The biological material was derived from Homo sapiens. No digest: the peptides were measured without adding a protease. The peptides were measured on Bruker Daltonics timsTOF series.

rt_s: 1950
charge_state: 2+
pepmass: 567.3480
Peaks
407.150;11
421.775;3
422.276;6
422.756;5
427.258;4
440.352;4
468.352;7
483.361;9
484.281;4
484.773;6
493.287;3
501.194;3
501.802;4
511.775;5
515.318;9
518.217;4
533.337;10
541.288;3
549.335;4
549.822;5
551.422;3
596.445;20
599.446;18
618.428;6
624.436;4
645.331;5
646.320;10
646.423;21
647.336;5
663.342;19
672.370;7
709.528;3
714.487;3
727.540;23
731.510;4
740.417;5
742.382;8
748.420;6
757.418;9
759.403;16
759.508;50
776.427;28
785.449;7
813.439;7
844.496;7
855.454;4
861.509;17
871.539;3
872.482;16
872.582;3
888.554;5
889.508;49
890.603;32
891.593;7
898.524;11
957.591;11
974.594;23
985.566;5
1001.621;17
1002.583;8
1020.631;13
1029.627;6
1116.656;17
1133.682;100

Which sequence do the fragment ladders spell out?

Since the precursor at m/z 567.3480 has charge 2+, its neutral mass is 1132.681 Da.

y ions: C-terminus first, starting mass water plus a proton (19.018):
y 599.446: +580.428 = a stretch of undetermined residues
y 727.540: +128.094 = K
y 890.603: +163.063 = Y
From the end of the y ladder to the whole peptide (MH+): 243.09 = perhaps D + Q, or E + N, or G + W (order unknown)

Take a proton (1.007) as the start and read the b series from the N-terminus:
b 407.150: +406.143 = a stretch of undetermined residues
b 663.342: +256.192 = tentatively K + K
b 776.427: +113.085 = L/I
b 889.508: +113.081 = L/I
b 1002.583: +113.075 = L/I
Final b -> MH+ less water: 113.10 = L/I

Between the cleavages of b 663.342 and y 599.446, by the precursor mass: 128.09 = K

Result: <gap 243.09>YKKLLLL, incomplete where a mass is shown. Mass does not tell L from I, so L stands for either.

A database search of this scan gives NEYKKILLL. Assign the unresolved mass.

243.09 Da is NE, whose residues add up to 243.086.
Total: 1132.686 Da calculated, 1132.681 Da from the precursor.

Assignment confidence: near certain
Fragment matches:
1133.682  precursor
889.508  b7
890.603  y7
776.427  b6
727.540  y6
974.594  a8
663.342  b5
599.446  y5
861.509  a7
872.482  b7-NH3
759.403  b6-NH3
407.150  b3
533.337  int(YKKI)
646.320  b5-NH3
483.361  int(KKIL)
1002.583  b8
468.352  int(KILL)
891.593  y7 isotope
985.566  b8-NH3
645.331  b5-H2O
501.802  b8 2+
518.217  b4-NH3
493.287  b8-NH3 2+